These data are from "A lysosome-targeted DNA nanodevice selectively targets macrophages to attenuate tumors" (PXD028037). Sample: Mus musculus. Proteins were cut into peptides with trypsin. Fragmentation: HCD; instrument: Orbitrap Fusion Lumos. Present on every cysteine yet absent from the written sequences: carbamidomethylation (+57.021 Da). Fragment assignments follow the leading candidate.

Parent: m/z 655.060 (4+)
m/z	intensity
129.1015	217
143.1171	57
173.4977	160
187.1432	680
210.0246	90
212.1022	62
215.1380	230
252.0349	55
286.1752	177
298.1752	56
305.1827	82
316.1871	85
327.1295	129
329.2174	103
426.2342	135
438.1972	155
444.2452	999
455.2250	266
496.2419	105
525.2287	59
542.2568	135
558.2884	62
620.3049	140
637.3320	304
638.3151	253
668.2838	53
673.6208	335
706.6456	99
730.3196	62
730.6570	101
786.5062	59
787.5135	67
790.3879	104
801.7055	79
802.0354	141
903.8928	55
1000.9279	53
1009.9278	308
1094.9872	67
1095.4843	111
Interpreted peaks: 305.1827 -> y3 +SAK | 903.8928 -> y17 2+ | 1009.9278 -> y19 2+ +PD | 673.6208 -> y19 3+ | 706.6456 -> y20 3+ +V | 1094.9872 -> y21 2+ +A | 730.3196 -> y21 3+ | 801.7055 -> y23 3+ +TI | 215.1380 -> b2 +TI | 316.1871 -> b3 +T | 129.1015 -> y1-H2O | 1000.9279 -> y19-H2O 2+ | 298.1752 -> b3-H2O | 187.1432 -> a2 | 286.1752 -> internal TIA | 730.6570 -> y21 3+ M+1 | 802.0354 -> y23 3+ M+1 | 1095.4843 -> y21 2+ M+1
Sequence: TITIAVPDKATHDGSSCGDDRN[Deamidated]SAK
Confidence: likely, 75%